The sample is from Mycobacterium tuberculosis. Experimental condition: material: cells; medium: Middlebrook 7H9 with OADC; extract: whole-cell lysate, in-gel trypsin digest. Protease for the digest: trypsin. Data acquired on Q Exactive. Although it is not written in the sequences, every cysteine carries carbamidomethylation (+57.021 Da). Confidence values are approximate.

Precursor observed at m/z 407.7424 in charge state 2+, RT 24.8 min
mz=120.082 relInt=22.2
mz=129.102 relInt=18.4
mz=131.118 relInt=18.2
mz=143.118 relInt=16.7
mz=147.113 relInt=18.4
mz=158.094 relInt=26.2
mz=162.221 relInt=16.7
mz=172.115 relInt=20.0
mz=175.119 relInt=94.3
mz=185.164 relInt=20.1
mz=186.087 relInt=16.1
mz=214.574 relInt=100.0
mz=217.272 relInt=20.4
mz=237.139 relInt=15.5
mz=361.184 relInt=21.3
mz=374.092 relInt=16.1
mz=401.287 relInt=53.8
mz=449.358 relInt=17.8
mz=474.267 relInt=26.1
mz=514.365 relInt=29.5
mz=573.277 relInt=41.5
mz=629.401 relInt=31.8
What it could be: {"ANDILIR": "98%"}
Modifications: none | Calculated mass: 813.4709 Da | Explained intensity: 38% | Cleavages seen: 4 of 6 | Neutral mass: 813.470 Da | Stretches of unproven order: A1-N2
Assigned peaks:
a(2): 158.09
y(1): 175.12
b(2): 186.09
y(3): 401.29
y(4): 514.37
y(5): 629.40